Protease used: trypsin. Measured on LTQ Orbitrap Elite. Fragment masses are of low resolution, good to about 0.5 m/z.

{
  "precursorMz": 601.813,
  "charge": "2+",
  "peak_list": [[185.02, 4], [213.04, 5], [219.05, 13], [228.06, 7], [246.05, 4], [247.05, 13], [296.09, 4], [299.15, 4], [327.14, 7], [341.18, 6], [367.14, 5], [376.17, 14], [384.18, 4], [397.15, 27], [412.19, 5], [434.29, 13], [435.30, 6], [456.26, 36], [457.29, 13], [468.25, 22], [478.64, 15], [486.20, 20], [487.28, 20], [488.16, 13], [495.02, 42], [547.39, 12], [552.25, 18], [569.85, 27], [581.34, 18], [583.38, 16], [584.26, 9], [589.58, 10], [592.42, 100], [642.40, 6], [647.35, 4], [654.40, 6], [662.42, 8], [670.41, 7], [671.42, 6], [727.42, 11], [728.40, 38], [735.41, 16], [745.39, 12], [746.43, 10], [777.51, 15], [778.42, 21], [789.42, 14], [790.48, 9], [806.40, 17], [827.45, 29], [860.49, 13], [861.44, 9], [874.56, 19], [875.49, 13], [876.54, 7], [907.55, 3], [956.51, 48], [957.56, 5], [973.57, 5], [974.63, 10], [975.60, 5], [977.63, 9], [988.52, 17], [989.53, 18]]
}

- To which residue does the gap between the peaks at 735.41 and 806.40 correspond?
  A difference of 70.99 is observed; it matches alanine (A), residue mass 71.04.

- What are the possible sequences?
  1. VFEVM[+15.9949]LATDR[+6.0201] (prob. 99%)

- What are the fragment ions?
  b2 at 247.05, y2 at 296.09, b3 at 376.17, y3 at 397.15, y4 at 468.25, y9²⁺ at 552.25, y5 at 581.34, precursor-H2O²⁺ at 592.42, y6 at 728.40, b6 at 735.41, a7 at 778.42, b7 at 806.40, y7 at 827.45, b8 at 907.55, y8 at 956.51, y8+i at 957.56

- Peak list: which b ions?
  b2, b3, b6, b7 and b8.

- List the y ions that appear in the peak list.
  y2, y3, y4, y5, y6, y7, y8 and y9.

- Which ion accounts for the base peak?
  m/z 592.42: precursor-H2O²⁺, the whole peptide after loss of water.

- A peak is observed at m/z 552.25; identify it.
  The peak at m/z 552.25 belongs to y9²⁺, i.e. the last 9 residues (FEVMLATDR), charge 2+.